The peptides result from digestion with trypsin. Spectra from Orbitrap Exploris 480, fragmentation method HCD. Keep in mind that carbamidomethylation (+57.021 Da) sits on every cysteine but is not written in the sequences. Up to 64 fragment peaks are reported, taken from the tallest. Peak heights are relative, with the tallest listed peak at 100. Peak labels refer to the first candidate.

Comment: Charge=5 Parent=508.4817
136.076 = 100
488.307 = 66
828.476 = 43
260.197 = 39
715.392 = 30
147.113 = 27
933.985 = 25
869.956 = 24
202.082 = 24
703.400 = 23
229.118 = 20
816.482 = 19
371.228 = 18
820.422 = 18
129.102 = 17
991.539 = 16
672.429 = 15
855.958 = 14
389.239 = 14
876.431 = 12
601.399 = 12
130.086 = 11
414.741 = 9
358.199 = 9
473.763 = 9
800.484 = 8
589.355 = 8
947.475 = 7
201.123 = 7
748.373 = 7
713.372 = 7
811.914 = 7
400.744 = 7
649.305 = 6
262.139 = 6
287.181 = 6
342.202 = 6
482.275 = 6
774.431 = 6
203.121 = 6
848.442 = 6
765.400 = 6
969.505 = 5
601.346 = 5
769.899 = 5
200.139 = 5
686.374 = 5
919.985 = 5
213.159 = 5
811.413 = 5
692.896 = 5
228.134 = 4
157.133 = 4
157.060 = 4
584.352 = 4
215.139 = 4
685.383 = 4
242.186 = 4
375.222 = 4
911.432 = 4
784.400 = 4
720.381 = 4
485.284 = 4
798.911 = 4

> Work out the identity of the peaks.
y(1)+: 147.113
y(2)+: 260.197
y(3)+: 389.239
y(4)+: 488.307
y(6)+: 672.429
y(7)+: 800.484
y(7)++: 400.744
y(12)++: 692.896
y(13)++: 774.431
y(14)++: 855.958
y(20)^5: 482.275
b(5)+: 601.346
b(6)+: 715.392
b(6)++: 358.199
b(7)+: 828.476
b(7)++: 414.741
b(8)+: 991.539
b(12)++: 769.899
b(13)++: 820.422
b(14)++: 869.956
b(15)++: 933.985
b(16)++: 969.505
y(1)-H2O+: 129.102
y(1)-NH3+: 130.086
y(2)-H2O+: 242.186
y(3)-H2O+: 371.228
b(13)-H2O++: 811.413
b(13)-NH3++: 811.914
a(2)+: 203.121
int. IN-CO: 200.139
int. TV: 201.123
int. IV: 213.159
int. TI: 215.139
int. IN: 228.134
int. VE: 229.118
int. IVE: 342.202
int. RTIN: 485.284
Y immonium: 136.076

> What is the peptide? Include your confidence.
MVRTINLYYNNRTVQAIVELK - near certain, 99%